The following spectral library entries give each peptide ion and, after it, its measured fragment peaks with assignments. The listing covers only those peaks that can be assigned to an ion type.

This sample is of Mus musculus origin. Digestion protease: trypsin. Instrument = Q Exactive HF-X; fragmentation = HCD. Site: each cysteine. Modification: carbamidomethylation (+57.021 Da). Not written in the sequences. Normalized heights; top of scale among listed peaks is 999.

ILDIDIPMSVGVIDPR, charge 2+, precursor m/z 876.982
104.053 / 32 "Imm-M"
175.120 / 75 "y1"
199.181 / 154 "a2"
227.176 / 137 "b2"
272.172 / 999 "y2"
342.202 / 339 "b3"
344.144 / 106 "int. DID"
427.292 / 50 "a4"
455.288 / 86 "b4"
457.231 / 162 "int. LDID"
552.306 / 45 "b5-H2O"
570.314 / 305 "b5"
656.375 / 60 "y6"
683.396 / 42 "b6"
1070.568 / 680 "y10"
1154.619 / 60 "b11"
1298.668 / 71 "y12"
ID confidence: firm, 99%